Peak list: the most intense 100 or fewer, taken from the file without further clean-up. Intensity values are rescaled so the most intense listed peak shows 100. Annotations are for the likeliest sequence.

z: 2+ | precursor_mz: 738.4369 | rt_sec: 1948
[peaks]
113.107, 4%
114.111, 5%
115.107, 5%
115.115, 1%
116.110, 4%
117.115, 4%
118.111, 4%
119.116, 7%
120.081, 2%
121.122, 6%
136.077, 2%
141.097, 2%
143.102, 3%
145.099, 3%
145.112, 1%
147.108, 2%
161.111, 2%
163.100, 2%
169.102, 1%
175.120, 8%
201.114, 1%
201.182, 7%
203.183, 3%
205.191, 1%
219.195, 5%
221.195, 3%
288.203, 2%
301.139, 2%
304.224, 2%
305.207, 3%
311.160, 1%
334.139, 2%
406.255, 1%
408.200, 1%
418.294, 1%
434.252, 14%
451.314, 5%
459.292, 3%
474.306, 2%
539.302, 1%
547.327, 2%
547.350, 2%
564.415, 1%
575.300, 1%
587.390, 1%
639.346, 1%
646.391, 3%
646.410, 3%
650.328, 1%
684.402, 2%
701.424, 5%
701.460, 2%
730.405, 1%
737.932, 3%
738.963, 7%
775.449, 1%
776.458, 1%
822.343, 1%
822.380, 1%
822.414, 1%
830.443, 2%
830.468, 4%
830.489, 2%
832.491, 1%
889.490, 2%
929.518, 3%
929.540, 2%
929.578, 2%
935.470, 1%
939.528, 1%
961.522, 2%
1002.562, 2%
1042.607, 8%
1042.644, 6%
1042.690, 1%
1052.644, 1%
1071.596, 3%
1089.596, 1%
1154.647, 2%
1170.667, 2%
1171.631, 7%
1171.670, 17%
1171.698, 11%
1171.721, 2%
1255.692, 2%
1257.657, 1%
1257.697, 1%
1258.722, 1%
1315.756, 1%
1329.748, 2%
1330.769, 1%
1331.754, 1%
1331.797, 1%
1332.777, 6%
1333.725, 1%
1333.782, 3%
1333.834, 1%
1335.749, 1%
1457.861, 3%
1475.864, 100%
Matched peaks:
- 113.107: reporter
- 114.111: reporter
- 115.107: reporter
- 115.115: reporter
- 116.110: reporter
- 117.115: reporter
- 118.111: reporter
- 119.116: reporter
- 121.122: reporter
- 175.120: y1
- 288.203: y2
- 406.255: a1
- 434.252: b1
- 474.306: y4
- 547.350: b2
- 587.390: y5
- 646.410: b3
- 684.402: y6-NH3
- 701.424: y6
- 775.449: b4
- 830.468: y7
- 889.490: b5
- 929.540: y8
- 1002.562: b6
- 1042.644: y9
- 1071.596: b7-H2O
- 1089.596: b7
- 1170.667: b8-H2O
- 1171.670: b8-NH3
- 1475.864: precursor
Top hit: [iTRAQ8plex]-ELVENLSVLR
Posterior probability: 99%
Competing matches: none close
Calculated mass: 1474.8662 Da
Share of listed intensity explained: 57%
Bond coverage: 9 of 9
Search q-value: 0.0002
Residues whose order the peaks leave open: none

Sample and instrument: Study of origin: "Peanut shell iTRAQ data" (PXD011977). This sample is of Arachis hypogaea origin. Digestion protease: trypsin. Instrument | TripleTOF 5600.